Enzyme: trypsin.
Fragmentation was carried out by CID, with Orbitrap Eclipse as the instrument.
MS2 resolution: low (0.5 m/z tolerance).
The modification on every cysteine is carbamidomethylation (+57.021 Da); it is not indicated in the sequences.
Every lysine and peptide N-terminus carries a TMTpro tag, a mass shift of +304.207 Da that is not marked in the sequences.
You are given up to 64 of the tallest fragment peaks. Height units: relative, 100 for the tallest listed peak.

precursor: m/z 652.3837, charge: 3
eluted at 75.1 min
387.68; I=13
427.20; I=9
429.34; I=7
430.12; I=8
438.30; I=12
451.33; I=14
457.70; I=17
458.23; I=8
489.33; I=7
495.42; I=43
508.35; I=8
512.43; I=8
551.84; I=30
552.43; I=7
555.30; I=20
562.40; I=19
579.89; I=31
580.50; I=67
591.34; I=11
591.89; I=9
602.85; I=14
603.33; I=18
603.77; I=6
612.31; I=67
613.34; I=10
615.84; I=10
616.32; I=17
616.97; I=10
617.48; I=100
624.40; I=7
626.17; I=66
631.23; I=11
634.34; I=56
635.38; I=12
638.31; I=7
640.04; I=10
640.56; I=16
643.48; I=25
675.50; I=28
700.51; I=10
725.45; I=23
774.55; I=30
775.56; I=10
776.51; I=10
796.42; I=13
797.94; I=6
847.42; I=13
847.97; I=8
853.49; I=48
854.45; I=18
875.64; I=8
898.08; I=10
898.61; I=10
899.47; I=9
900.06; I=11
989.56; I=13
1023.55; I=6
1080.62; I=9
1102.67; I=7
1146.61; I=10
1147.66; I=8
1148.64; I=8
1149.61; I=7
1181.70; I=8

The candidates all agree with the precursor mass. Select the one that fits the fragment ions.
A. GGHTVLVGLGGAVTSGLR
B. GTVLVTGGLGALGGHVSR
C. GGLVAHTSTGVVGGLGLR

(B)

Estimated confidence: very high, 98%
Labelled peaks:
mz,ion
427.20,y9++
495.42,b8++
512.43,y11++
551.84,b9++
555.30,y5
562.40,b3
580.50,b10++
591.34,y13++
612.31,y6
613.34,y6 iso1
615.84,b11++
675.50,b4
725.45,y7
774.55,b5
775.56,b5 iso1
796.42,y8
853.49,y9
854.45,y9 iso1
875.64,b6
989.56,b8
1023.55,y11
1080.62,y12
1102.67,b9
1181.70,y13